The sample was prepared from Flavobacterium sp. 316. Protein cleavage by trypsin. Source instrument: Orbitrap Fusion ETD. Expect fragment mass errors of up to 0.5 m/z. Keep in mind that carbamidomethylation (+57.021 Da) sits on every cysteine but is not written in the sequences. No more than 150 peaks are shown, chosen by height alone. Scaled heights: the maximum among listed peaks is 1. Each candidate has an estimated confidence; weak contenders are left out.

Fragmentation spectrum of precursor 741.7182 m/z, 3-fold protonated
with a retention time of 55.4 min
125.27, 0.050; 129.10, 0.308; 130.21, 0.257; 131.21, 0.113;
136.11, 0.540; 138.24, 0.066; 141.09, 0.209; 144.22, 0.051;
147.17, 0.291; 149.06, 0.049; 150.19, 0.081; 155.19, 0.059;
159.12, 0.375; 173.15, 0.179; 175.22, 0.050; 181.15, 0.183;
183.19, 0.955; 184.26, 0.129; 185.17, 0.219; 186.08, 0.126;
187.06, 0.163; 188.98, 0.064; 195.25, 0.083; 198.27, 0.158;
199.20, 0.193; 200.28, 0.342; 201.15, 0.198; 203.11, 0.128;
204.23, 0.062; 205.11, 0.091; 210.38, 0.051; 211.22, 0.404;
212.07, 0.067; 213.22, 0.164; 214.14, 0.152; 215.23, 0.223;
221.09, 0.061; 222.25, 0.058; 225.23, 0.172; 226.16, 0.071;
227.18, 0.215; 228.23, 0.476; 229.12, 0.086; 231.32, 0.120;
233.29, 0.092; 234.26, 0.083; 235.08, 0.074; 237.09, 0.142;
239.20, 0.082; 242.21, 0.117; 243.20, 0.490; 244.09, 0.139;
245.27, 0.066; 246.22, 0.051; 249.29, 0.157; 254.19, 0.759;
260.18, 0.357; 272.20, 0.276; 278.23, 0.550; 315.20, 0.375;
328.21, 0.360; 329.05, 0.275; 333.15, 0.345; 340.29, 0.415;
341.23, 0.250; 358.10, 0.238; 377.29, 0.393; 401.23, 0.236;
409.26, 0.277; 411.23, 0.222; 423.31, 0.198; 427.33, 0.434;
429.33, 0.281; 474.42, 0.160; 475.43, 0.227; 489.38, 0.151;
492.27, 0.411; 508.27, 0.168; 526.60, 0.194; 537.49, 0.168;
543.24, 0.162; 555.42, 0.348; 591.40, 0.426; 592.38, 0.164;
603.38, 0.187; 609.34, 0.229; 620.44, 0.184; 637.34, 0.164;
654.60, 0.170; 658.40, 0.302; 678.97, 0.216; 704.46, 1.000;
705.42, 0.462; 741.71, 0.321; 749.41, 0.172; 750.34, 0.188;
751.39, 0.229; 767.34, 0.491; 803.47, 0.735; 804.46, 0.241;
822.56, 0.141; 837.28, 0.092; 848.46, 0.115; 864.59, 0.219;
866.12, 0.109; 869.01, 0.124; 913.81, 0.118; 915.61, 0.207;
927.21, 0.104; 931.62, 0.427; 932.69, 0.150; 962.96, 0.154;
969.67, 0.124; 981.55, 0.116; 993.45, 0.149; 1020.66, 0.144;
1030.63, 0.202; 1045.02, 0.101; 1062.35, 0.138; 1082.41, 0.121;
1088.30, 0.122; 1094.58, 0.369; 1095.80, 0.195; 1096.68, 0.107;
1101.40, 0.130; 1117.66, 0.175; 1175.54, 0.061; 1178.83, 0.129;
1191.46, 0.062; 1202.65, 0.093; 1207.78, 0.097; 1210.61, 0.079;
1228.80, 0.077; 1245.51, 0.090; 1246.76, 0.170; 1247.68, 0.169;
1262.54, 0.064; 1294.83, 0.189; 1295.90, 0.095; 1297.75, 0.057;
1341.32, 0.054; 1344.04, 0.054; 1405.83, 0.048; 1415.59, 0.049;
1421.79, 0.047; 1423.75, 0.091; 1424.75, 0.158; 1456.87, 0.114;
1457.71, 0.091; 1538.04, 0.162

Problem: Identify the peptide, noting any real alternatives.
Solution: ASIYNAM[Oxidation]PIESVQVLVDVMK
Chance of being right: 99%

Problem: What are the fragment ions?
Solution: 704.46 -> y6 | 254.19 -> b3-H2O | 803.47 -> y7 | 278.23 -> y2 | 136.11 -> Imm-Y | 767.34 -> b7 | 705.42 -> y6 M+1 | 931.62 -> y8 | 591.40 -> y5 | 492.27 -> y4 | 377.29 -> y3 | 159.12 -> b2 | 260.18 -> y2-H2O | 129.10 -> y1-H2O | 147.17 -> y1 | 272.20 -> b3 | 804.46 -> y7 M+1 | 141.09 -> b2-H2O | 1030.63 -> y9 | 750.34 -> b7-NH3 | 603.38 -> b6-NH3 | 620.44 -> b6 | 1117.66 -> y10 | 749.41 -> b7-H2O | 1246.76 -> y11 | 592.38 -> y5 M+1 | 932.69 -> y8 M+1 | 1456.87 -> y13 | 1457.71 -> y13 M+1 | 1228.80 -> y11-H2O | 1175.54 -> b11-H2O

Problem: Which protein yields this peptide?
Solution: Phosphoserine aminotransferase (serC, A0A444VUA8, Flavobacterium anhuiense), residues 331 to 350.

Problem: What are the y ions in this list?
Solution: y1, y2, y3, y4, y5, y6, y7, y8, y9, y10, y11 and y13.

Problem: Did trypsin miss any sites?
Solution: The peptide contains none.

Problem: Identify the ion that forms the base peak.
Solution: The ion y6 accounts for m/z 704.46: the last 6 residues (LVDVMK), charge 1+.